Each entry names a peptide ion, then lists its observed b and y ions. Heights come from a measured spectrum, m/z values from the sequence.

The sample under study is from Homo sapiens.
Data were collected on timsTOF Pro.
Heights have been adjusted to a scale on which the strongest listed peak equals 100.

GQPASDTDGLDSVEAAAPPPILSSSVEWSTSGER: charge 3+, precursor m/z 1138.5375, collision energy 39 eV
822.374(98.76) "y7"
914.957(100.00) "y17^2+"
951.417(87.61) "y8"
985.995(93.81) "y19^2+"

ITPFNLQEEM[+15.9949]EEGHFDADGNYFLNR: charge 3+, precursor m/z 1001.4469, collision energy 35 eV
549.314(51.86) "y4"
686.387(100.00) "b6"
883.442(96.29) "y7"
1094.948(95.07) "y18^2+"
1215.519(60.50) "y20^2+"

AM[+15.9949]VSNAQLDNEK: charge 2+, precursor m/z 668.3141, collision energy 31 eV
219.080(47.12) "b2"
390.198(68.26) "y3"
505.225(43.75) "y4"
590.260(18.75) "b6"
618.309(39.43) "y5"
746.368(38.94) "y6"
817.405(34.62) "y7"
831.403(32.69) "b8"
931.448(22.60) "y8"
1018.480(23.56) "y9"
1117.548(100.00) "y10"

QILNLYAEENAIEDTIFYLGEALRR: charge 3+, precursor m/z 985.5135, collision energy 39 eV
355.234(76.56) "b3"
469.277(79.98) "b4"
582.361(32.42) "b5"
669.880(50.34) "y11^2+"
727.394(59.33) "y12^2+"
745.424(32.42) "b6"
816.461(33.79) "b7"
940.997(63.43) "y16^2+"
1005.518(65.53) "y17^2+"
1070.039(100.00) "y18^2+"
1105.558(46.90) "y19^2+"
1243.632(13.79) "y21^2+"

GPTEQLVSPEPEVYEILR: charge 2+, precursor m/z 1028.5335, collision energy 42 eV
256.129(96.19) "b3"
401.287(79.98) "y3"
513.230(92.38) "b5"
530.330(89.50) "y4"
626.314(100.00) "b6"
725.383(82.86) "b7"
792.461(8.57) "y6"
812.415(81.88) "b8"
1018.557(51.42) "y8"
1038.510(28.56) "b10"
1135.563(19.04) "b11"
1244.652(79.05) "y10"
1331.684(49.51) "y11"
1430.753(67.63) "y12"